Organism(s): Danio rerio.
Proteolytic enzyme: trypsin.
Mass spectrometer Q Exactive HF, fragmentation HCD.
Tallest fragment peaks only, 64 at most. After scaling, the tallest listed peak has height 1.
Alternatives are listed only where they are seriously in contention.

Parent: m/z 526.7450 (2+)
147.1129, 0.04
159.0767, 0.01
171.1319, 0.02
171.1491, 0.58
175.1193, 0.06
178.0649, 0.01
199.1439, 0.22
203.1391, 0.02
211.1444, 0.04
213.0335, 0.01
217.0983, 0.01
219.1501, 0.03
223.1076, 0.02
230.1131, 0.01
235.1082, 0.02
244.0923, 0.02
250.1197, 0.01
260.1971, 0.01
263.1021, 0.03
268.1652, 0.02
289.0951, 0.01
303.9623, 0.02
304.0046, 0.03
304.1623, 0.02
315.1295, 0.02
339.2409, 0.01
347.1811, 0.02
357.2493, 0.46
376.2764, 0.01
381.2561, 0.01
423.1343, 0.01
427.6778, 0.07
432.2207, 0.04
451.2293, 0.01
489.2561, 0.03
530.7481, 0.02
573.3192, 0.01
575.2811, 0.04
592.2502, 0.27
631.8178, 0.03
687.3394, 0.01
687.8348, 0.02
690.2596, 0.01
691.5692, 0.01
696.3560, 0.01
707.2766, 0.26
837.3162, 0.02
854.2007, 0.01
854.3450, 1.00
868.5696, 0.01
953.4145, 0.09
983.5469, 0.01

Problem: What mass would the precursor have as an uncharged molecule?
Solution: 1051.475 Da, calculated as (m/z − 1.00728) × 2.

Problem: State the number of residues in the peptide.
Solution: A total of 8 residues.

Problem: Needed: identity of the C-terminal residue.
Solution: It is arginine (R).

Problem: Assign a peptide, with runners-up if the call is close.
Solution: VVFDC(cam)QER
Match confidence: confident, 99%
Alternative assignments: none close

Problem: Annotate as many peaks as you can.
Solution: 171.15 is a2 | 175.12 is y1 | 199.14 is b2 | 235.11 is int. FD-CO | 263.10 is int. FD | 289.10 is int. C(cam)Q | 304.16 is y2 | 423.13 is int. FDC(cam) | 427.68 is y6^2+ | 432.22 is y3 | 592.25 is y4 | 707.28 is y5 | 837.32 is y6-NH3 | 854.35 is y6 | 953.41 is y7

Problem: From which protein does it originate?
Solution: Regulator of G-protein signaling 9 (rgs9b, A0A8M9PWJ6), residues 181 to 188 (not unique: other genes encoding it, 1).